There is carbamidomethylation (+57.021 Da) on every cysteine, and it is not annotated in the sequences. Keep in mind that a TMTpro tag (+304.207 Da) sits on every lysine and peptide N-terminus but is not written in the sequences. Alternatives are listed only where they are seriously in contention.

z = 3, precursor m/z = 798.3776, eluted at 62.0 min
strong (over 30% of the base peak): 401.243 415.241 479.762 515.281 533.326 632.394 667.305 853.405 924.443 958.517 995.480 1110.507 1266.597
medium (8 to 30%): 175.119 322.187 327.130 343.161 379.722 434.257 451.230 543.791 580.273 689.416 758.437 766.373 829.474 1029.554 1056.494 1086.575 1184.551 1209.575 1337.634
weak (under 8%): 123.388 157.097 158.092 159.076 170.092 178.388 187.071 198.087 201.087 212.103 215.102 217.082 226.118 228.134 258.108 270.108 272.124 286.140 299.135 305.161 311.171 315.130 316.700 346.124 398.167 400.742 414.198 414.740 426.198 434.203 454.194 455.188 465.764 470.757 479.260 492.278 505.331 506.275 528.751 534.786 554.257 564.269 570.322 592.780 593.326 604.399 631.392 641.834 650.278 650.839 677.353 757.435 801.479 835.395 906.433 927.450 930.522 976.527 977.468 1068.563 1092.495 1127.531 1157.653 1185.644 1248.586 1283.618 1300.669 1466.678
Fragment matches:
175.119 → y_1
322.187 → y_2
451.230 → y_3
226.118 → y_3^2
580.273 → y_4
667.305 → y_5
766.373 → y_6
853.405 → y_7
924.443 → y_8
995.480 → y_9
1110.507 → y_10
1209.575 → y_11
1266.597 → y_12
1337.634 → y_13
1466.678 → y_14
434.257 → b_1
533.326 → b_2
632.394 → b_3
689.416 → b_4
927.450 → b_6
1056.494 → b_7
1127.531 → b_8
1184.551 → b_9
1283.618 → b_10
158.092 → y_1-NH3
305.161 → y_2-NH3
434.203 → y_3-NH3
650.278 → y_5-NH3
835.395 → y_7-H2O
906.433 → y_8-H2O
977.468 → y_9-H2O
1092.495 → y_10-H2O
1248.586 → y_12-H2O
758.437 → b_5-H3PO4
829.474 → b_6-H3PO4
958.517 → b_7-H3PO4
1029.554 → b_8-H3PO4
1086.575 → b_9-H3PO4
1185.644 → b_10-H3PO4
1300.669 → b_11-H3PO4
505.331 → a_2
604.399 → a_3
157.097 → int VG
159.076 → int AS
187.071 → int DA
201.087 → int AE
215.102 → int VD
217.082 → int SE
228.134 → int AGV
258.108 → int EAG
272.124 → int AEA
286.140 → int VDA
343.161 → int AGVD
346.124 → int SEE
Match: EVVGS(+79.97)AEAGVDAASVSEEFR 99%
Molecular formula: C92[13C]7H159N24[15N]2O40P
Precursor error: -0.4 ppm
Explained intensity: 67%
Bonds covered: 18 of 19
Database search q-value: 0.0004
Source protein: Ovalbumin (SERPINB14, P01012)
Position in protein: 341-360
Organism: Gallus gallus
Precursor neutral mass: 2392.111 Da

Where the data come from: The sample was prepared from Mus musculus. Recorded for this sample: strain: Collaborative Cross strains (mixed in multiplex); material: kidney; treatment: fasted 6 hours; extract: Fe-NTA phosphopeptide enrichment; multiplexed samples: male and female mice of 58 Collaborative Cross strains plus pooled reference. The proteins had been digested by trypsin. Precursor fragmentation: HCD.